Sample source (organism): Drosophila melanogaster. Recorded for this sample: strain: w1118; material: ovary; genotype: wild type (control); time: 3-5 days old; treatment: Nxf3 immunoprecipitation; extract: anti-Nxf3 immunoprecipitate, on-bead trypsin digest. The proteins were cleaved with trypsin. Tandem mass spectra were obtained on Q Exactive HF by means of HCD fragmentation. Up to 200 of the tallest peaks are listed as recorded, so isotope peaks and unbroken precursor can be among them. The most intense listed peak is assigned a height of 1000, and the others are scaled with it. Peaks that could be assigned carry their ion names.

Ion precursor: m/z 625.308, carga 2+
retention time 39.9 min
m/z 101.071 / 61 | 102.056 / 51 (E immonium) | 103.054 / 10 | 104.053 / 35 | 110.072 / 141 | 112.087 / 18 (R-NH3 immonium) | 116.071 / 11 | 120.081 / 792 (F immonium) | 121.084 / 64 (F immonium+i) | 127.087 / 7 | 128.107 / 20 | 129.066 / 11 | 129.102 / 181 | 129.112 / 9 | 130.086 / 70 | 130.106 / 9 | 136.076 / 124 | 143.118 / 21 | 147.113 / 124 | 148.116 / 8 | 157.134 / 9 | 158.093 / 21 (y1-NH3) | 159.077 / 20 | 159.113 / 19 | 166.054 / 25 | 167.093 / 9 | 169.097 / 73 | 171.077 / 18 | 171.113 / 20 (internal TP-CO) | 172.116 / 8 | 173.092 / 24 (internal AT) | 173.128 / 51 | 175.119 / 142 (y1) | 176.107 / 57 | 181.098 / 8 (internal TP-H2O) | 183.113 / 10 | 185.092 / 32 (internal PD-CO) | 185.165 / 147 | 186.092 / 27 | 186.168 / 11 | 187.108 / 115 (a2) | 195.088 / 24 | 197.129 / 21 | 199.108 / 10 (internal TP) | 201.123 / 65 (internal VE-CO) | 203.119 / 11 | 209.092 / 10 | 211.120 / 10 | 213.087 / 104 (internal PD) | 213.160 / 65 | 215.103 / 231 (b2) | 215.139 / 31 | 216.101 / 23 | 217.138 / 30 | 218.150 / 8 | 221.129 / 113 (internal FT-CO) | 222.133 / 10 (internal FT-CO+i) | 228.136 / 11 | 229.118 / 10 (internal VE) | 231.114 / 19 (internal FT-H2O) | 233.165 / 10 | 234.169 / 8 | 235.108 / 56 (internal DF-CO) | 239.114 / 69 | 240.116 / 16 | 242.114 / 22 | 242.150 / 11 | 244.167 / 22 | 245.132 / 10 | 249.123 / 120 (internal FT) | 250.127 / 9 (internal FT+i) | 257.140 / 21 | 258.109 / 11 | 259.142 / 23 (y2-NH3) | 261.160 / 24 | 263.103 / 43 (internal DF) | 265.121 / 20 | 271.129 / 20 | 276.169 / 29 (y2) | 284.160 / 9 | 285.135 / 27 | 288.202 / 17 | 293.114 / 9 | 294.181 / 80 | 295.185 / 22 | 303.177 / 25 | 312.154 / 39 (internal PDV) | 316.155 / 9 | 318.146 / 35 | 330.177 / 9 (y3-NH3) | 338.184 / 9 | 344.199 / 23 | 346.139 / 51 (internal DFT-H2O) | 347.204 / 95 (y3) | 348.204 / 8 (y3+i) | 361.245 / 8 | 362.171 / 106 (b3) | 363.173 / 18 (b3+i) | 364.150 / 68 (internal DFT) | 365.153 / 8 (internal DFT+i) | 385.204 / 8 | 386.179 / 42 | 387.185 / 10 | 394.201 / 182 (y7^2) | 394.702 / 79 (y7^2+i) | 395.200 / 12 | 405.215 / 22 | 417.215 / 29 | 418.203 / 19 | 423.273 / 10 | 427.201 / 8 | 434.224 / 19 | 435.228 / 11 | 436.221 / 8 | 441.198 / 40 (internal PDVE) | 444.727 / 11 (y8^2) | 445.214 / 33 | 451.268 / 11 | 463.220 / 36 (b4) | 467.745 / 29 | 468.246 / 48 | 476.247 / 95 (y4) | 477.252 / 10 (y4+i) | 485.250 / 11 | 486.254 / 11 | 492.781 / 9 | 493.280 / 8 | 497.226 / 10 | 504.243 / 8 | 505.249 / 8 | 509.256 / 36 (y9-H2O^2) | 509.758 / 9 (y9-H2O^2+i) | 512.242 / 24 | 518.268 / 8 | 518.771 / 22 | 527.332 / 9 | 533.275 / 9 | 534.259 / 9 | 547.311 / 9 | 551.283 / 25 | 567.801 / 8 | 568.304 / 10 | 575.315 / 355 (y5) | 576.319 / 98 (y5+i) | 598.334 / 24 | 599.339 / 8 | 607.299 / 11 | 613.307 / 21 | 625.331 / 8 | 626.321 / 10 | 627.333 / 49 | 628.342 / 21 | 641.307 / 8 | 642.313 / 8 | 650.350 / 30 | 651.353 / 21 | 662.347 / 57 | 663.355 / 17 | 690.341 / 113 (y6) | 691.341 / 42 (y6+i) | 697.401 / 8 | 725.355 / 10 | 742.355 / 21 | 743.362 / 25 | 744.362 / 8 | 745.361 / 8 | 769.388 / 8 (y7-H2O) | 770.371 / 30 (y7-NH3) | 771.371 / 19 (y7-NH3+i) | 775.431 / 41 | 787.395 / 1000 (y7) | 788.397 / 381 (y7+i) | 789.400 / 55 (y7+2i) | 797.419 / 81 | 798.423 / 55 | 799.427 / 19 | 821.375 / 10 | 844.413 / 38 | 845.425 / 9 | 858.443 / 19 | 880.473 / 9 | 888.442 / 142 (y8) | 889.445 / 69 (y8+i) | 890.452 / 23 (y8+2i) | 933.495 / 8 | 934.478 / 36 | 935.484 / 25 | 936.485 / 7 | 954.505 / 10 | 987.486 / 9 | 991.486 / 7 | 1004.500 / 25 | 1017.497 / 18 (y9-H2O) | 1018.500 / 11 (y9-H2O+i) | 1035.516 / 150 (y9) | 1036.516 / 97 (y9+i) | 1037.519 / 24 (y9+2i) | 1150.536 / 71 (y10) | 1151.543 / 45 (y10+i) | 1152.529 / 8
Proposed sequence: VDFTPDVEATR (99%)
Elemental formula: C54H84N14O20
Theoretical neutral mass: 1248.5986 Da
Share of listed intensity explained: 63%
Backbone bonds with an ion: 10 of 10
Source protein: Protein aubergine (aub, O76922)
Residues: 133-143
Likely also present: LVTHFVQEFK (2+, m/z 624.35): y1 (147.113), b2 (213.160), y2 (294.181), b4 (451.268), y4 (551.283), b5 (598.334), y5 (650.350), b6 (697.401), y6 (797.419), y7 (934.478), b8 (954.505)